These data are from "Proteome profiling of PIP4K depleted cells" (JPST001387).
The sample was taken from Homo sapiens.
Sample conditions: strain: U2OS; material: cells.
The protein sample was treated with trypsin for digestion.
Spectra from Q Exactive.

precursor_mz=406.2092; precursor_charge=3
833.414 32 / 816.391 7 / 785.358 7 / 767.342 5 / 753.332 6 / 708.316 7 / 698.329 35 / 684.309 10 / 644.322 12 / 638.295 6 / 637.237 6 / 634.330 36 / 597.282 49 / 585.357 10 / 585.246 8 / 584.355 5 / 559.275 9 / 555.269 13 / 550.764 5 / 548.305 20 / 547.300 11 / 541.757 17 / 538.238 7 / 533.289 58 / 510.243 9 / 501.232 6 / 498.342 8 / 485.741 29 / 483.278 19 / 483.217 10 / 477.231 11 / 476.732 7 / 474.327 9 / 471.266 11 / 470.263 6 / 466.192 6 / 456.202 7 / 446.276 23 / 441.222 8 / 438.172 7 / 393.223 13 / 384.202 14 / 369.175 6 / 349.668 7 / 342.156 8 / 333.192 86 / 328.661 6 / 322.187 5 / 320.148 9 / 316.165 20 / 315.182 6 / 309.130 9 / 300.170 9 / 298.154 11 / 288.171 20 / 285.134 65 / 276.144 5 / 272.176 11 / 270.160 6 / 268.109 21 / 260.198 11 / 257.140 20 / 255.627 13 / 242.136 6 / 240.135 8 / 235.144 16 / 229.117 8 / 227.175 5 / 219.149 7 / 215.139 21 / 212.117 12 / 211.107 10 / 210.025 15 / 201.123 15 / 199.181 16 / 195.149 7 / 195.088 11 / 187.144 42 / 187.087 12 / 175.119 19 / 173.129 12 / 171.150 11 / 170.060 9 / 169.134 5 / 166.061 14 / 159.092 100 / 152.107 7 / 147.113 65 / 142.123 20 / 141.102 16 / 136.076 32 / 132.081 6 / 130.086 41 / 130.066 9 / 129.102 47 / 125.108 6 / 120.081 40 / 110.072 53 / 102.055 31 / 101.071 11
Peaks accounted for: imm. W (159.092); y(2) (333.192); y(1) (147.113); imm. H (110.072); y(1)-18 (129.102); y(1)-17 (130.086); imm. F (120.081); y(7) (833.414); imm. E (102.055); y(8)(2+) (485.741); y(3) (446.276); y(2)-17 (316.165); b(3) (384.202); b(5) (555.269); y(8)-17(2+) (477.231); b(6) (684.309); internal HGN (309.130); y(9)(2+) (559.275); b(4) (441.222); internal FHG (342.156); b(5)-17 (538.238); a(2) (219.149); internal FHGN (456.202); y(8)-18(2+) (476.732); internal HGNE (438.172); y(7)-17 (816.391); b(7)-18 (753.332); y(2)-18 (315.182); y(9)-17(2+) (550.764)
Assignment: VFHGNESLWK (prob. 99%)
Modifications: none
Precursor error: +1.7 ppm
Cleavages seen: 9 of 9
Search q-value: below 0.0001
Species: Homo sapiens
Precursor neutral mass: 1215.606 Da